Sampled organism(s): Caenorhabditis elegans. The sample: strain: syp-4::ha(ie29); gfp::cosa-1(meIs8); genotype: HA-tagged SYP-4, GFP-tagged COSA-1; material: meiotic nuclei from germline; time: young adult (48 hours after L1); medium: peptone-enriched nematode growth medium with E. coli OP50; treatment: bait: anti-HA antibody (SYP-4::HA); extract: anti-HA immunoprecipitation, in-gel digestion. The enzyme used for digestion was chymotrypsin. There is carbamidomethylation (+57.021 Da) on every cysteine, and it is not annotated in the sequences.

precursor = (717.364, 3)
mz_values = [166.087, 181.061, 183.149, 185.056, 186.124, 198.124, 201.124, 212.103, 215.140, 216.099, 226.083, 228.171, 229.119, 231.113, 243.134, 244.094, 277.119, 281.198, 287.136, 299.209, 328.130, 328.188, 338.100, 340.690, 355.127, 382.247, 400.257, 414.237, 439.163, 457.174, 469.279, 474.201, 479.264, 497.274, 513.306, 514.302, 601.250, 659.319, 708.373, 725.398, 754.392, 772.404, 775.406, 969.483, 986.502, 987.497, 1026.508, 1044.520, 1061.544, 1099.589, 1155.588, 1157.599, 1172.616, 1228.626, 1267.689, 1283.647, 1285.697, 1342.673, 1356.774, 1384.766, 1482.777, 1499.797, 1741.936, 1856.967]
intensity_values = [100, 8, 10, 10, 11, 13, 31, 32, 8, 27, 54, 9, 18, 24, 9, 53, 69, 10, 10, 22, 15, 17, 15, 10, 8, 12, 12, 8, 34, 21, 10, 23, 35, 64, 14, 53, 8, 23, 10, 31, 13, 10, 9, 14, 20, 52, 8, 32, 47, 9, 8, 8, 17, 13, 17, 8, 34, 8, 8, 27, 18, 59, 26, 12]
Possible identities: {"KVATNPNFDGKLVDIENEF": "99%"}
Chemical formula: C96H148N24O32
Calculated mass: 2149.0691 Da
Matched intensity: 73%
Cleavages seen: 13 of 18
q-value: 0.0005
Protein: GB1/RHD3-type G domain-containing protein (atln-1, Q9BMU4)
Protein positions: 286-304
Neutral mass: 2149.070 Da
Residues the ladder does not order: K1-V2, P6-N7, F8-D9, I15-E16, N17-E18
Matched peaks: 166.087 (y1), 277.119 (y2-H2O), 497.274 (b5-NH3), 1499.797 (b14), 226.083 (EN-H2O internal), 514.302 (b5), 244.094 (EN internal), 987.497 (b9), 1285.697 (b12), 1044.520 (b10), 212.103 (NP internal), 725.398 (b7), 201.124 (DI-CO internal), 1384.766 (b13), 216.099 (TN internal), 1741.936 (b16), 659.319 (PNFDGK internal), 474.201 (PNFD internal), 299.209 (b3), 229.119 (DI internal), 1482.777 (b14-NH3), 1267.689 (b12-H2O), 1172.616 (b11), 328.188 (LVD internal), 969.483 (b9-H2O), 400.257 (b4), 382.247 (b4-H2O), 186.124 (GK internal), 281.198 (b3-H2O), 708.373 (b7-NH3), 287.136 (ATN internal), 228.171 (b2), 243.134 (IE internal), 1026.508 (b10-H2O), 414.237 (DGKL internal), 1356.774 (a13), 1155.588 (b11-NH3), 215.140 (IE-CO internal)